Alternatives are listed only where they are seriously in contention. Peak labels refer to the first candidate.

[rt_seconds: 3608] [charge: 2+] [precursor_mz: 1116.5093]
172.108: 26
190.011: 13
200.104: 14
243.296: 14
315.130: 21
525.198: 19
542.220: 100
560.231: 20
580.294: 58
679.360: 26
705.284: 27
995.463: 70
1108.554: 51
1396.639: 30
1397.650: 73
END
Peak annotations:
542.220,b(6)-H2O
995.463,y(10)
580.294,y(6)
1108.554,y(11)
1396.639,y(13)
705.284,b(7)-H2O
679.360,y(7)
172.108,a(2)
315.130,b(3)
560.231,b(6)
200.104,b(2)
Assignment: (cam)-AADSGTYIC(cam)QLSNDVGTTSSK, 0.40
Neutral mass: 2231.004 Da

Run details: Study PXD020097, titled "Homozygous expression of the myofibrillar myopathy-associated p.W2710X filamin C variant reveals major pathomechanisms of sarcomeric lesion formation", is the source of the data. Sample organism: Mus musculus. The sample: material: soleus muscle fiber sarcoplasm, laser-microdissected; extract: tryptic digest. Digestion enzyme: trypsin. Spectra were acquired on Q Exactive.